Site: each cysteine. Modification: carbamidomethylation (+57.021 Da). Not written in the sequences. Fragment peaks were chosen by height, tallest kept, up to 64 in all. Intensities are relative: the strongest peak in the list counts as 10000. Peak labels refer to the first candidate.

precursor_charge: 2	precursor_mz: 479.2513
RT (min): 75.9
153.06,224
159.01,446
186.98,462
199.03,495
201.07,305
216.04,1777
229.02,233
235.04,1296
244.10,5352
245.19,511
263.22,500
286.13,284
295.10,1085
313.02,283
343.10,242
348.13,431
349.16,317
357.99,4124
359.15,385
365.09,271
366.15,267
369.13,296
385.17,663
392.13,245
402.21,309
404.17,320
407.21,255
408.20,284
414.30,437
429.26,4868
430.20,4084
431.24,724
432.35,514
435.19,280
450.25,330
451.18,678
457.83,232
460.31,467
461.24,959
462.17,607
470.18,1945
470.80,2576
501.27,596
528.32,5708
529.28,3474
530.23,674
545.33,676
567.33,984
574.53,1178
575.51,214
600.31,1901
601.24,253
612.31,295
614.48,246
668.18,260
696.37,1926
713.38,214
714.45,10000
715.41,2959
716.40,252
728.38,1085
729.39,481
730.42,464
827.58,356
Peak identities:
- immonium W, 159.01
- a(2), 216.04
- b(2), 244.10
- y(7)^2, 357.99
- a(3), 402.21
- y(5), 429.26
- precursor-H2O^2, 470.18
- a(4), 501.27
- y(6), 528.32
- b(5), 600.31
- b(5) iso1, 601.24
- y(7)-H2O, 696.37
- y(7), 714.45
- y(7) iso1, 715.41
Proposed peptide: GWWVAPGGK (0.99)
Elemental formula: C47H64N12O10
Error: +1.3 ppm
Backbone bonds with an ion: 4 of 8
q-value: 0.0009
Taxon: Thermaerobacillus caldiproteolyticus
Observed mass: 956.488 Da
Residues whose order the peaks leave open: G1-W2, P6-K9

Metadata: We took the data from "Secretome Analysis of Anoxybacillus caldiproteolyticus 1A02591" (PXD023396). Material from Thermaerobacillus caldiproteolyticus was analysed. The sample: strain: 1A02591; material: culture supernatant (secretome); medium: casein medium (0.3% casein, 0.2% yeast extract, artificial seawater, pH 7.5); time: 12 h growth at 55°C; extract: TCA/acetone precipitated proteins, trypsin digest; genome: JAEILW000000000. The proteins were cleaved with trypsin. Which instrument and fragmentation? LTQ Orbitrap Elite and CID. Fragment m/z values are accurate only to about 0.5.